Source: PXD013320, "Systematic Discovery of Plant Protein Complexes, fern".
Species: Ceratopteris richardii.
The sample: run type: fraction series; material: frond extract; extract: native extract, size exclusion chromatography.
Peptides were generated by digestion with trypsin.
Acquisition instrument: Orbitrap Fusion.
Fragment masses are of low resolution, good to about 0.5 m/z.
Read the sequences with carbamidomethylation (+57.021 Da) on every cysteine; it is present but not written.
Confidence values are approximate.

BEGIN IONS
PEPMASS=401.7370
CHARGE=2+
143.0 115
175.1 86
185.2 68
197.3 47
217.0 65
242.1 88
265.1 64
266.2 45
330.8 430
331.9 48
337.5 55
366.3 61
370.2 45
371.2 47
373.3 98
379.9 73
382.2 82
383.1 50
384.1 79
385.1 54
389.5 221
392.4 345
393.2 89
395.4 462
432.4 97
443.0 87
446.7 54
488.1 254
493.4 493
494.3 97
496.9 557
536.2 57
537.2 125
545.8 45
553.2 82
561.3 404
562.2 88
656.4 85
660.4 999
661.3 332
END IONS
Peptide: AAVETAIK
Conf.: fairly confident, 90%
Other candidates: AAVEALTK - doubtful, 10%
Modified residues: none
Molecular formula: C35H63N9O12
Theoretical neutral mass: 801.4596 Da
Bonds covered: 5 of 7
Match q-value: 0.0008
Species: Ceratopteris richardii
Precursor neutral mass: 801.459 Da
Stretches of unproven order: T5-I7
Matched peaks (first sequence): 660.4: y6, 330.8: y6 2+, 561.3: y5, 392.4: precursor-H2O 2+, 661.3: y6 isotope, 143.0: b2, 432.4: y4, 562.2: y5 isotope, 242.1: b3, 656.4: b7, 366.3: y7 2+, 371.2: b4